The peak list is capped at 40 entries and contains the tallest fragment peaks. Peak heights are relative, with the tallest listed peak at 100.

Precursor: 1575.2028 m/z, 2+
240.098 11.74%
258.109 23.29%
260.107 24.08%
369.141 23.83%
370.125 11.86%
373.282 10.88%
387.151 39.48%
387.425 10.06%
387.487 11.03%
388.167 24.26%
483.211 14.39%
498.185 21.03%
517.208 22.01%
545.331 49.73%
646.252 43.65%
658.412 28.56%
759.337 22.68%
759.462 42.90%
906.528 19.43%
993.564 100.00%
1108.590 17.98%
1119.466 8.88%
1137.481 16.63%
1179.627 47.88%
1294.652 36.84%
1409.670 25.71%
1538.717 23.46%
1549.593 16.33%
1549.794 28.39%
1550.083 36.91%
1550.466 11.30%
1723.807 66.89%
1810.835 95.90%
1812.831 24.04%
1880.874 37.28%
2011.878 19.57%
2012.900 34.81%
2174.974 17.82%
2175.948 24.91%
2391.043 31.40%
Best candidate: MQQEEISQYMASGQEDDADSFTLGDLLK [99%]
Modified residues: none | Formula: C132H205N33O52S2 | Theoretical neutral mass: 3148.3853 Da | Error: +1.8 ppm | Explained intensity: 78% | Cleavages seen: 20 of 27 | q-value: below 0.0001 | Observed mass: 3148.391 Da | Residues the ladder does not order: M1-Q2, S7-Q8, M10-A11, G13-Q14, G24-D25, L26-K28
Assigned peaks:
| m/z | ion |
|---|---|
| 240.098 | QE-H2O internal |
| 258.109 | QE internal |
| 260.107 | b2 |
| 369.141 | QEE-H2O internal |
| 373.282 | y3 |
| 387.151 | QEE internal |
| 388.167 | b3 |
| 517.208 | b4 |
| 545.331 | y5 |
| 646.252 | b5 |
| 658.412 | y6 |
| 759.337 | b6 |
| 759.462 | y7 |
| 906.528 | y8 |
| 993.564 | y9 |
| 1108.590 | y10 |
| 1119.466 | b9-H2O |
| 1137.481 | b9 |
| 1179.627 | y11 |
| 1294.652 | y12 |
| 1409.670 | y13 |
| 1538.717 | y14 |
| 1723.807 | y16 |
| 1810.835 | y17 |
| 2012.900 | y19 |
| 2175.948 | y20 |
| 2391.043 | y22 |

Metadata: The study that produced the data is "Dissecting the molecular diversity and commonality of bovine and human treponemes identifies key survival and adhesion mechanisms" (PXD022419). Conditions of this sample: organism: Treponema phagedenis; material: cell pellet. Digestion: trypsin. Measurements were performed with Q Exactive as the instrument.